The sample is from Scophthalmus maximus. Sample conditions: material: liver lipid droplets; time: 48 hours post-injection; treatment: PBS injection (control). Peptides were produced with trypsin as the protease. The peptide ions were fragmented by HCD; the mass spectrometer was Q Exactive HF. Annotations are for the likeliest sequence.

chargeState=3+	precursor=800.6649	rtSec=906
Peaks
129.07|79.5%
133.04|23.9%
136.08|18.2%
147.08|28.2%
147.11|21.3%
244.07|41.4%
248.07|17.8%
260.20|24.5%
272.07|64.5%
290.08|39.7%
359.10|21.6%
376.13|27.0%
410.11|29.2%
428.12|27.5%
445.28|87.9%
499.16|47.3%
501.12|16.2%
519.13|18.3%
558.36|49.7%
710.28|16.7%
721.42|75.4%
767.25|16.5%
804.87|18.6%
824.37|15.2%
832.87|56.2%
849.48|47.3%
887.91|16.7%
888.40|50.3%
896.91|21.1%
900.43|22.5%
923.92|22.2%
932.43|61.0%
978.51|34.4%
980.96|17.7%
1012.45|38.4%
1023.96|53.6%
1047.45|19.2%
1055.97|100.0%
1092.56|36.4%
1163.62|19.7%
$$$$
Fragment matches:
147.11 → y1 +K
260.20 → y2 +L
445.28 → y4 +GQ
558.36 → y5 +I
721.42 → y6 +Y
849.48 → y7 +Q
978.51 → y8 +E
1092.56 → y9 +N
1163.62 → y10 +A
832.87 → y14(2+)
896.91 → y15(2+) +Q
932.43 → y16(2+) +A
1012.45 → y17(2+) +C(+57.02)
1055.97 → y18(2+) +S
290.08 → b2 +EC(+57.02)
824.37 → y14-NH3(2+)
887.91 → y15-H2O(2+)
888.40 → y15-NH3(2+)
900.43 → y16-CH4SO(2+)
923.92 → y16-NH3(2+)
1023.96 → y18-CH4SO(2+)
1047.45 → y18-NH3(2+)
272.07 → b2-H2O
359.10 → b3-H2O
519.13 → b4-H2O
767.25 → b13-H2O(2+)
248.07 → int(C(+57.02)S)
133.04 → C(cam) immonium
136.08 → Y immonium
Sequences that fit:
1. EC(+57.02)SC(+57.02)AQGHC(+57.02)M(+15.99)ANEQYIGQLK, firm, 99%
Modified residues: carbamidomethylation on C2, carbamidomethylation on C4, carbamidomethylation on C9 and oxidation on M10
Chemical formula: C95H150N30O35S4
Theoretical neutral mass: 2398.9763 Da
Error: -1.4 ppm
Intensity explained: 76%
Backbone bonds with an ion: 14 of 19
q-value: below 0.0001